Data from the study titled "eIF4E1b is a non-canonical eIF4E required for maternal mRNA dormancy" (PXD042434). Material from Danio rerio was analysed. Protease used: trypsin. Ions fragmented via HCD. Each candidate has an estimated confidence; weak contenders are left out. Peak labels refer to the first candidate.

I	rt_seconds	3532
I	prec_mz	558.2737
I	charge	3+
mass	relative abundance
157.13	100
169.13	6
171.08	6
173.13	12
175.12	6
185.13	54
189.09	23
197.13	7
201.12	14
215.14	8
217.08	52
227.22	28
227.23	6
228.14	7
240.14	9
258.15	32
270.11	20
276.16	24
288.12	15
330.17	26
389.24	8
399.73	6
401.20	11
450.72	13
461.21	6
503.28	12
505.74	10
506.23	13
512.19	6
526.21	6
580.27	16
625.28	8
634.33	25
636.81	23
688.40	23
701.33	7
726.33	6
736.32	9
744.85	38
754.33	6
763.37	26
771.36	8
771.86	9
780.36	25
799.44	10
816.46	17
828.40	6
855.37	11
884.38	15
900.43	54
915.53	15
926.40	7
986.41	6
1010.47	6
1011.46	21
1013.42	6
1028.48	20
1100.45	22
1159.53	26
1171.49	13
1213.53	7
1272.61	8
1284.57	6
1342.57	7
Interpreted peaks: 276.16 [y2], 389.24 [y3], 503.28 [y4], 634.33 [y5], 763.37 [y6], 900.43 [y7], 450.72 [y7++], 1028.48 [y8], 1159.53 [y9], 580.27 [y9++], 1272.61 [y10], 636.81 [y10++], 701.33 [y11++], 744.85 [y12++], 780.36 [y13++], 185.13 [b2], 401.20 [b4], 1284.57 [b11], 258.15 [y2-H2O], 1010.47 [y8-H2O], 1011.46 [y8-NH3], 505.74 [y8-H2O++], 506.23 [y8-NH3++], 771.36 [y13-H2O++], 157.13 [a2], 189.09 [int SE-CO], 217.08 [int SE], 228.14 [int NI], 270.11 [int ASE-H2O], 288.12 [int ASE], 330.17 [int SEL], 461.21 [int SELM], 512.19 [int HEMN], 526.21 [int MQHE], 771.86 [y13-H2O++ M+1]
Peptide call: LASELMQHEMNIEK
Assignment confidence: confident, 99%
Close rivals: none in contention
Calculated monoisotopic mass: 1671.7960 Da | Error: +1.9 ppm | Matched intensity: 71% | Taxon: Danio rerio | Precursor neutral mass: 1671.799 Da